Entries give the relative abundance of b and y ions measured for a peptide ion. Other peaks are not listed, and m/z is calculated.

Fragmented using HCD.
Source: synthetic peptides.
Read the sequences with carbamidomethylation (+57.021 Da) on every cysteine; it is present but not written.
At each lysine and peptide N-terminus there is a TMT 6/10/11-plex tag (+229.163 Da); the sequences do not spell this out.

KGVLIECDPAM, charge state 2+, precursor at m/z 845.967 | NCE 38
150.058 4 y1
221.095 13 y2
318.148 40 y3
433.175 4 y4
485.347 37 b5 2+
549.868 40 b6 2+
587.428 16 b1
629.883 12 b7 2+
644.450 10 b2
687.397 100 b8 2+
735.923 4 b9 2+
743.518 21 b3
771.442 3 b10 2+
856.602 23 b4
969.686 11 b5
1098.729 9 b6
1258.759 1 b7
1373.786 13 b8

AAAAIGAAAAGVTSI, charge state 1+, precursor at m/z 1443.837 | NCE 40
301.207 35 b1
372.244 52 b2
443.282 100 b3
514.319 91 b4
627.403 30 b5
684.424 44 b6
755.461 31 b7
826.498 16 b8
897.536 8 b9
968.573 3 b10
1025.594 2 b11

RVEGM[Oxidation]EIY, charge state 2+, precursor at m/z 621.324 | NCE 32
182.081 33 y1
295.165 13 y2
336.206 5 b4 2+
409.723 10 b5 2+
474.245 100 b6 2+
530.787 27 b7 2+
614.382 6 b3
671.404 6 b4
818.439 5 b5
947.482 22 b6
1060.566 3 b7

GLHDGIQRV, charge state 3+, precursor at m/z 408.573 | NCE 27
258.169 1 y4 2+
269.171 78 b3 2+
274.187 3 y2
287.192 7 b1
326.684 83 b4 2+
344.193 2 y6 2+
355.195 40 b5 2+
400.276 100 b2
402.246 36 y3
411.737 7 b6 2+
412.722 13 y7 2+
475.766 4 b7 2+
515.330 11 y4
537.335 7 b3
572.352 57 y5
652.362 1 b4
687.378 49 y6
709.383 2 b5

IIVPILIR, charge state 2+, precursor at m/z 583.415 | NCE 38
175.119 100 y1
288.203 7 y2
343.254 62 b1
401.287 4 y3
456.338 48 b2
514.371 1 y4
555.407 97 b3
611.424 28 y5
652.460 5 b4
710.492 16 y6
765.544 37 b5
823.576 41 y7
878.628 23 b6
991.712 6 b7

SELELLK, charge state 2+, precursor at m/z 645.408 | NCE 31
317.202 34 b1
376.276 100 y1
446.245 75 b2
489.360 58 y2
559.329 46 b3
602.444 78 y3
688.371 89 b4
731.486 55 y4
801.456 66 b5
844.570 56 y5
914.540 64 b6
973.613 25 y6

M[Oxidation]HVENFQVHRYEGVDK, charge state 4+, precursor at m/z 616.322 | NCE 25
307.170 1 b3 2+
371.691 2 b4 2+
428.713 2 b5 2+
491.303 2 y2
502.247 2 b6 2+
514.265 2 b2
548.303 1 y7 2+
566.276 2 b7 2+
574.304 2 y12 3+
605.965 2 b12 3+
616.833 100 y8 2+
617.318 14 y13 3+
647.393 1 y4
650.341 1 y14 3+
666.367 3 y9 2+
730.396 4 y10 2+
803.931 2 y11 2+
860.952 3 y12 2+
925.473 2 y13 2+

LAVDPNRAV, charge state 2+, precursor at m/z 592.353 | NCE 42
118.086 1 y1
189.123 1 y2
343.254 17 b1
345.224 3 y3
414.291 21 b2
459.267 2 y4
498.295 2 b7 2+
513.360 11 b3
556.320 100 y5
628.387 60 b4
839.482 1 b6
841.453 3 y8

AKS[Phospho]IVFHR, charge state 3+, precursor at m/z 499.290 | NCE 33
175.119 100 y1
301.207 6 b1
312.178 10 y2
329.736 19 b2 2+
413.235 10 b3 2+
459.246 29 y3
469.777 4 b4 2+
519.312 23 b5 2+
558.315 16 y4
592.846 16 b6 2+
661.375 19 b7 2+
671.399 29 y5

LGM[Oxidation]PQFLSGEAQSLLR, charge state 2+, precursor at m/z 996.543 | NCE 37
175.119 58 y1
288.203 10 y2
343.254 79 b1
400.276 97 b2
401.287 22 y3
488.319 12 y4
547.311 38 b3
616.378 8 y5
644.364 2 b4
687.415 48 y6
723.391 3 y13 2+
772.422 10 b5
816.457 5 y7
873.479 25 y8
919.491 11 b6
960.511 43 y9
1032.575 8 b7
1073.595 32 y10
1119.607 2 b8
1176.628 2 b9
1220.663 30 y11
1305.671 5 b10
1348.722 7 y12
1376.708 3 b11
1445.775 100 y13
1649.832 3 y15